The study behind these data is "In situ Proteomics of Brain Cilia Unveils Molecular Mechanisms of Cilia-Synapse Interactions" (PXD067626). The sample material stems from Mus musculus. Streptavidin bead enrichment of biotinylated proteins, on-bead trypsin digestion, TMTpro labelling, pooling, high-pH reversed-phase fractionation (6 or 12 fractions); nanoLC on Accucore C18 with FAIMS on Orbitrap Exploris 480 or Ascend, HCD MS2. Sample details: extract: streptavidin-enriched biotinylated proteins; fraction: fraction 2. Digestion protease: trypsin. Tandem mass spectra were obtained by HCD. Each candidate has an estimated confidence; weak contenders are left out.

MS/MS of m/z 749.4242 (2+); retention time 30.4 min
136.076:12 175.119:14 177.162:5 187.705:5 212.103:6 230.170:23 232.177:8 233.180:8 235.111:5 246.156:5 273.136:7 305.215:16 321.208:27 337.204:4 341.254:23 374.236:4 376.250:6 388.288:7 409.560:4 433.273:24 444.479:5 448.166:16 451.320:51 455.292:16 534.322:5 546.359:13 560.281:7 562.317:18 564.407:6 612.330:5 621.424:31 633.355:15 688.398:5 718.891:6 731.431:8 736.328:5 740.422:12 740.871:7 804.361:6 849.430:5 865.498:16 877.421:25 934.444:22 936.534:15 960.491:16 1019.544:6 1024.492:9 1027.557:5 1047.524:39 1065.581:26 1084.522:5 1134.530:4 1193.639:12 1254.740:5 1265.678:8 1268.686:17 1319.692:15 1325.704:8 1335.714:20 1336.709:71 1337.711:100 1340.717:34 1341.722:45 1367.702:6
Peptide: (tmtpro)-QEADEGLK(tmtpro)
Match confidence: firm
Modifications: a TMTpro tag on the N-terminus and a TMTpro tag on K8
Calculated monoisotopic mass: 1496.8332 Da
Explained intensity: 33%
Cleavages seen: 6 of 7
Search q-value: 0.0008
Order taken from the database: D4-E5
Peak annotations:
305.215: whole tag
433.273: b(1)
451.320: y(1)
534.322: a(2)
562.317: b(2)
564.407: y(2)
621.424: y(3)
633.355: b(3)
740.422: prec-H2O++
849.430: a(5)
865.498: y(5)
877.421: b(5)
934.444: b(6)
936.534: y(6)
1047.524: b(7)
1065.581: y(7)